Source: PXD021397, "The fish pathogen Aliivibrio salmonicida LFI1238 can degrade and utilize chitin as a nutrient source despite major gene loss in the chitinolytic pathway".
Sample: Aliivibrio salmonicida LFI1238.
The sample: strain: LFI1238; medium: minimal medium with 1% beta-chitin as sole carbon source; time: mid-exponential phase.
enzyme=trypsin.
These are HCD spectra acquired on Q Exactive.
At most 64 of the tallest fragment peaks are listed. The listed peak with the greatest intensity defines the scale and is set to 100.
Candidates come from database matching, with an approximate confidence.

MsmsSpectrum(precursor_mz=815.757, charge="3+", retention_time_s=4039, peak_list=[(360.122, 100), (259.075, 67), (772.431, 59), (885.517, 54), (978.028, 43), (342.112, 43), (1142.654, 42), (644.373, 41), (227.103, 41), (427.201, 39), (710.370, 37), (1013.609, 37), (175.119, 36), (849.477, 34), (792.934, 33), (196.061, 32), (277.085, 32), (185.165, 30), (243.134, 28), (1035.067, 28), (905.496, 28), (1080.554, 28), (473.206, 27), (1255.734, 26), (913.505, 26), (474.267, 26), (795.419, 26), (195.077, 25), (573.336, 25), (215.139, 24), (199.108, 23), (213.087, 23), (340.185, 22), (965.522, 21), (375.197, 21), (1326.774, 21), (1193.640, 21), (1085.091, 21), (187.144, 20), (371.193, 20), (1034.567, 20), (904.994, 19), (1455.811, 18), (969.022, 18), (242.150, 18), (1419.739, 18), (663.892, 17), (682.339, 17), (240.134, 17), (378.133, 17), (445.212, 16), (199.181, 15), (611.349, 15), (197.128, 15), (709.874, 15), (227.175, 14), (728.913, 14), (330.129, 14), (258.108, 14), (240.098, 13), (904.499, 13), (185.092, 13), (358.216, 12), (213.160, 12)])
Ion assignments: 175.119 y1, 375.197 y3, 474.267 y4, 573.336 y5, 644.373 y6, 772.431 y7, 885.517 y8, 1013.609 y9, 1142.654 y10, 1255.734 y11, 1326.774 y12, 663.892 y12^2, 1455.811 y13, 792.934 y14^2, 849.477 y15^2, 913.505 y16^2, 978.028 y17^2, 1034.567 y18^2, 1085.091 y19^2, 277.085 b2, 378.133 b3, 904.499 y16-H2O^2, 904.994 y16-NH3^2, 969.022 y17-H2O^2, 213.087 b2-CH4SO, 259.075 b2-H2O, 360.122 b3-H2O, 473.206 b4-H2O, 187.144 int. TL-CO, 197.128 int. TL-H2O, 215.139 int. TL, 240.098 int. EQ-H2O, 242.150 int. QL, 243.134 int. LE, 258.108 int. EQ, 330.129 int. EEA, 371.193 int. LEQ, 905.496 y16-NH3^2 isotope, 1035.067 y18^2 isotope
Best hit: EM(+15.99)TLEQLEEALEKLQAVVAER (confidence 99%)
PTMs: oxidation on M2
Elemental formula: C104H177N27O38S
Monoisotopic mass: 2444.2469 Da
Explained intensity: 67%
Backbone bonds with an ion: 18 of 20
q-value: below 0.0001
Organism: Aliivibrio salmonicida
Stretches of unproven order: E1-M2, A19-E20